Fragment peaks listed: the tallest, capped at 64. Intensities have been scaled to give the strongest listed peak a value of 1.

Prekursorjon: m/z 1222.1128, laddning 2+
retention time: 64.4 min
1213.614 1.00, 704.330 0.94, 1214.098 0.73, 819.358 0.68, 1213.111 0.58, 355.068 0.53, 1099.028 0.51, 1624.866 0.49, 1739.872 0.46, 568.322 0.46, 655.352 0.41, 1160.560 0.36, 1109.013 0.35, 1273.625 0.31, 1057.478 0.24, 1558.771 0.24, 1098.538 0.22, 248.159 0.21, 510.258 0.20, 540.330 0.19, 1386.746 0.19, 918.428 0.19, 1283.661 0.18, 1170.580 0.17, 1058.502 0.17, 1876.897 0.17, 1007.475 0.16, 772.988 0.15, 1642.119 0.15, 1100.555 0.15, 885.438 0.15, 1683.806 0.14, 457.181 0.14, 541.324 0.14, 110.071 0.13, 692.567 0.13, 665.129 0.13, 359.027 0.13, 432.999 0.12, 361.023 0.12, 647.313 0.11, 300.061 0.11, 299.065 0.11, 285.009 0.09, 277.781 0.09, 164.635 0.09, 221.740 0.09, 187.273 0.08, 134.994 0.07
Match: LLFGHSTEGDILELVDGHFDTK
ID confidence: 99%
Other possibilities: -
PTMs: none
Theoretical neutral mass: 2442.2067 Da
Precursor error: +1.8 ppm
Bonds covered: 13 of 21
Protein match: Enolase-phosphatase E1 (ENOPH1, Q9UHY7)
Taxon: Homo sapiens
Precursor neutral mass: 2442.211 Da
Order not fixed by the main ion series: F3-H5, T7-E8, G9-D10, E13-L14, F19-D20, T21-K22
Peaks accounted for: precursor-NH3++ (1213.614), y6 (704.330), y7 (819.358), precursor-H2O++ (1213.111), b15 (1624.866), b16 (1739.872), b5 (568.322), b6 (655.352), y10 (1160.560), y20++ (1109.013), y11 (1273.625), b10 (1057.478), y14 (1558.771), b20++ (1098.538), y2 (248.159), y4 (510.258), a5 (540.330), y12 (1386.746), y8 (918.428), b12 (1283.661), b11 (1170.580), b8 (885.438), DGHF internal (457.181), Imm-H (110.071), y5 (647.313)

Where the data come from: Sample organism: Homo sapiens. For digestion, trypsin was used. Frag. method: HCD.